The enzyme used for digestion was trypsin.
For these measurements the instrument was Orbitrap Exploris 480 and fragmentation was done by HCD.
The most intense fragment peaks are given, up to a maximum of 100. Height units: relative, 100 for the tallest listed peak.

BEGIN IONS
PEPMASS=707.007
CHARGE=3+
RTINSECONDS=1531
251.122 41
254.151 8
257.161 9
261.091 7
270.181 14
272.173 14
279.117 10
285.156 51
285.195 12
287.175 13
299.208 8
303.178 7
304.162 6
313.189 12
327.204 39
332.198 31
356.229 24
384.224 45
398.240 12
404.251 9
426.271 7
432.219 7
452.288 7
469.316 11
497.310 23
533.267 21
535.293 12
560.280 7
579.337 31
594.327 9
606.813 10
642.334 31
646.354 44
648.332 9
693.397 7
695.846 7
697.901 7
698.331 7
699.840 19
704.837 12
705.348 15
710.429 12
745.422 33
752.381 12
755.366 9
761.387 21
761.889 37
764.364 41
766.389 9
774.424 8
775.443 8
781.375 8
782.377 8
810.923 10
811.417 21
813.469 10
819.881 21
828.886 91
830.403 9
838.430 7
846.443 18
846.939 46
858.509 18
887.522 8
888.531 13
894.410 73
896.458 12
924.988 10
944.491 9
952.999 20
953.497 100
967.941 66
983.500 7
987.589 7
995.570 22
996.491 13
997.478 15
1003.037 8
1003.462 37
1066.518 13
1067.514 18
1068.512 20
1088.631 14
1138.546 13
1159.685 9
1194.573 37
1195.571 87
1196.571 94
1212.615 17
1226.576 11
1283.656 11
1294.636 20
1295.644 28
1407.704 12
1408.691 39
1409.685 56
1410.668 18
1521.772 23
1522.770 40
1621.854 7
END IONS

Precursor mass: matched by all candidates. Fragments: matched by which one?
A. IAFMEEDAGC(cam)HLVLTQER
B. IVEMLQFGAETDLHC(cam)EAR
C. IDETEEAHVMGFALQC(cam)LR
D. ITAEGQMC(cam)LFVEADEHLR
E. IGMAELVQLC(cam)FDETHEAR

A
b and y ions matched to peaks: 18 for A, 1 for B, 2 for C, 1 for D and 1 for E.

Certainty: fairly high
Annotation: 304.162 y2 | 432.219 y3 | 533.267 y4 | 646.354 y5 | 745.422 y6 | 858.509 y7 | 995.570 y8 | 1212.615 y10 | 606.813 y10^2+ | 1283.656 y11 | 642.334 y11^2+ | 699.840 y12^2+ | 764.364 y13^2+ | 828.886 y14^2+ | 894.410 y15^2+ | 967.941 y16^2+ | 1003.462 y17^2+ | 332.198 b3 | 755.366 y13-H2O^2+ | 819.881 y14-H2O^2+
Likely interfering peptide: LVGGVAVINVGAATETEMKEK/3 at m/z 706.05, with 270.181 b3 | 327.204 b4 | 404.251 y3 | 426.271 b5 | 497.310 b6 | 535.293 y4 | 1066.518 y9 | 1194.573 y11